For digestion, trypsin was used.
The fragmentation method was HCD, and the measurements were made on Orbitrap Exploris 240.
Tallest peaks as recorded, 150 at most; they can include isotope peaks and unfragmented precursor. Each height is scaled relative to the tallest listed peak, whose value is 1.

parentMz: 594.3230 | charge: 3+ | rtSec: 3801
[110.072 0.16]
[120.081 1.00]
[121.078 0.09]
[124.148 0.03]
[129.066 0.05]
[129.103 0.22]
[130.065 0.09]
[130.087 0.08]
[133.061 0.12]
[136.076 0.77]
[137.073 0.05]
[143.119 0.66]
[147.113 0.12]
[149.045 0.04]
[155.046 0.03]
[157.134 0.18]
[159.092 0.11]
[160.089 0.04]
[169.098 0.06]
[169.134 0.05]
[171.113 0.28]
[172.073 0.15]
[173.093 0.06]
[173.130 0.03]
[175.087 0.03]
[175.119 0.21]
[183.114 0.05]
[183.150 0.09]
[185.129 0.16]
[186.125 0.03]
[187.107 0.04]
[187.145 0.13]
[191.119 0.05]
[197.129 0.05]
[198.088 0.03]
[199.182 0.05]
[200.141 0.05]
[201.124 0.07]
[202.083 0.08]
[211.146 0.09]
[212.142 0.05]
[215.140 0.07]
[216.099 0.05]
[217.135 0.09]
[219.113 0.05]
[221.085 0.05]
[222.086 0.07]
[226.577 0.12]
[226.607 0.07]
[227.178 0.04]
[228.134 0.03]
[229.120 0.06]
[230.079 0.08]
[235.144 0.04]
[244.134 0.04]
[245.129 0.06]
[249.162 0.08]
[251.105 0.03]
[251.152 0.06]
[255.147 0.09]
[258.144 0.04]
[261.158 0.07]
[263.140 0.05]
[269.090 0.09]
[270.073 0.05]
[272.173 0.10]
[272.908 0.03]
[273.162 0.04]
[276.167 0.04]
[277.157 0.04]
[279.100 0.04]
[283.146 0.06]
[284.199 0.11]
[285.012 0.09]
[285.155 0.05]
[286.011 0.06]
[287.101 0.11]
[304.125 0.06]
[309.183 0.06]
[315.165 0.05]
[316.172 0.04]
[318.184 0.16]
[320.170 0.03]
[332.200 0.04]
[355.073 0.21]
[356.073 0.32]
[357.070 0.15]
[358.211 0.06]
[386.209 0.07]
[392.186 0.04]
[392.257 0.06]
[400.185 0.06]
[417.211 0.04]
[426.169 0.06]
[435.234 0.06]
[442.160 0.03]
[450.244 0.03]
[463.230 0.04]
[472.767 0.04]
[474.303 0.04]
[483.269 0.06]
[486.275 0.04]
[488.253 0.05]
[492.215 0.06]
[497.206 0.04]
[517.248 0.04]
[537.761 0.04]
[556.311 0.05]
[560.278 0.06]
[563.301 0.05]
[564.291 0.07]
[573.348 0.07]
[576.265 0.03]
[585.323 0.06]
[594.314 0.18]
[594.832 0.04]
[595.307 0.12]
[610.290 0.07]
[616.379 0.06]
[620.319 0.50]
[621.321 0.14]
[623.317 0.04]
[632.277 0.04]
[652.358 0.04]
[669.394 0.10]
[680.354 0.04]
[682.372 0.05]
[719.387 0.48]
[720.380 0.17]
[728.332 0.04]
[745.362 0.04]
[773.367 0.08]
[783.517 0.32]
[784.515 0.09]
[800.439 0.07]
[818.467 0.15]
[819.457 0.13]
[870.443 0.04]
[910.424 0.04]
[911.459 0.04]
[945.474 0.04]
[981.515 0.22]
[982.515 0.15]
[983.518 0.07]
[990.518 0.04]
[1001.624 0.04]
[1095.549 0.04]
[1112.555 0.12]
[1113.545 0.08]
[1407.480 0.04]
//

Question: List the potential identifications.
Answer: AVIASNIMYVVGQYPR
P(correct): 0.99

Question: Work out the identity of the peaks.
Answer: 175.119 y(1), 272.173 y(2), 435.234 y(3), 563.301 y(4), 620.319 y(5), 719.387 y(6), 818.467 y(7), 981.515 y(8), 1112.555 y(9), 171.113 b(2), 284.199 b(3), 556.311 b(6), 669.394 b(7), 800.439 b(8), 255.147 y(2)-NH3, 1095.549 y(9)-NH3, 652.358 b(7)-NH3, 143.119 a(2), 285.155 internal VGQ, 315.165 internal SNI, 136.076 imm(Y), 621.321 y(5) isotope, 982.515 y(8) isotope, 983.518 y(8) 2nd isotope

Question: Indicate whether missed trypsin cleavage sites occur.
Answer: No missed sites.